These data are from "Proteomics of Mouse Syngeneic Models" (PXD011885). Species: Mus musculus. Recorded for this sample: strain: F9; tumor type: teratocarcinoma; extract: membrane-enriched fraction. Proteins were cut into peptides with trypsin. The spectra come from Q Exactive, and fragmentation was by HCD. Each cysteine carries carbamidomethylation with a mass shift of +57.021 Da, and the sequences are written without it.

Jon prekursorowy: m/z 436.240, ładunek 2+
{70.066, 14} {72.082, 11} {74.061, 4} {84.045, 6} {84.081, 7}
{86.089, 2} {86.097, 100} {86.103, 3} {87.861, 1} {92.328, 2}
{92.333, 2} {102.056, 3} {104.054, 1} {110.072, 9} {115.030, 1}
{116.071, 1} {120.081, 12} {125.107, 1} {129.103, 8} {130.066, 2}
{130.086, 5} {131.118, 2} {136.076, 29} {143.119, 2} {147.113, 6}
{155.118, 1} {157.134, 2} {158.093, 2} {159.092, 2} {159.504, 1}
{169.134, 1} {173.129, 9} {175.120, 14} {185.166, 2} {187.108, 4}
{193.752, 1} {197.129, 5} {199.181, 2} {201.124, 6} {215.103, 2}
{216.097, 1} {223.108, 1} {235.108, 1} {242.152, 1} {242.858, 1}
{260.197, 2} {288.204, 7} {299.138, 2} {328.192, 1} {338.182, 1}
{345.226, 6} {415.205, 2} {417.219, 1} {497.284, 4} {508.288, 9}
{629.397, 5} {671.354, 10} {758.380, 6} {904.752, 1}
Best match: LSYYGLR 0.99
Mods: none; Molecular formula: C41H62N10O11; Share of listed intensity explained: 56%; Backbone bonds with an ion: 6 of 6; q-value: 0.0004; Species: Mus musculus; Residues whose order the peaks leave open: none
Fragment annotation:
175.120 y1
288.204 y2
345.226 y3
508.288 y4
671.354 y5
758.380 y6
201.124 b2
158.093 y1-NH3
173.129 a2
86.097 imm(L/I)
136.076 imm(Y)